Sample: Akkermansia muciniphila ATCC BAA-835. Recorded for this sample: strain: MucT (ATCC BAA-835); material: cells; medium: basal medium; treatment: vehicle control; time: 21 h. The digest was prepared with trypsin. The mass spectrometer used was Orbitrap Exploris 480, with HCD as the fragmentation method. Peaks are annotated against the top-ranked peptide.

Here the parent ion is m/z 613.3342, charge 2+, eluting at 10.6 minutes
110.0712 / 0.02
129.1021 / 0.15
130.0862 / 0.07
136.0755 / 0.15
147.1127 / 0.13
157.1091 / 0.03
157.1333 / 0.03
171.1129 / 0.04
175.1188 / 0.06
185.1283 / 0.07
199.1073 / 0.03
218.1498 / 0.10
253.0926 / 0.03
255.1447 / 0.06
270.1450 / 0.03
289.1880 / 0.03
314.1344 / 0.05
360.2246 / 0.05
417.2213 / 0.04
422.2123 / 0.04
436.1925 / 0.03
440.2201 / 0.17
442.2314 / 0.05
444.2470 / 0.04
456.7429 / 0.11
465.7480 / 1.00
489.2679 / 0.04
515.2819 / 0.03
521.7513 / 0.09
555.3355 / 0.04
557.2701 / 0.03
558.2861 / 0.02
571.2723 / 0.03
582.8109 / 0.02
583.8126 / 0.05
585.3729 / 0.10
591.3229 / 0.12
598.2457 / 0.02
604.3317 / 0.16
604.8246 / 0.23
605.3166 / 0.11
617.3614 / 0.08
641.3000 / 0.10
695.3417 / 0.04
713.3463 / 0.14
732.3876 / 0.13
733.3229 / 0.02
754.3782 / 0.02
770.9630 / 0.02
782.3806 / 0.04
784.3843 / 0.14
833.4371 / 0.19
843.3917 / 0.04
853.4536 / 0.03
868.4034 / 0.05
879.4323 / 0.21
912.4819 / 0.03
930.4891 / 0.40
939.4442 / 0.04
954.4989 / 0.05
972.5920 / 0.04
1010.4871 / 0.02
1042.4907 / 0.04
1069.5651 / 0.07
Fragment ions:
  175.12 y1 +R
  585.37 y5
  1069.57 y10
  641.30 b6
  754.38 b7 +I
  853.45 b8 +V
  954.50 b9 +T
  157.11 y1-H2O
  255.14 y2-NH3
  422.21 b4-NH3
  604.33 prec-H2O++
  604.82 prec-NH3++
Match: RPGQSDIVTPR [0.99]
Modified residues: none
Formula: C51H88N18O17
Theoretical neutral mass: 1224.6575 Da
Mass error: -3.0 ppm
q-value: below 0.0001
Species: Akkermansia muciniphila
Neutral mass: 1224.654 Da
Order not shown by the fragments: P2-D6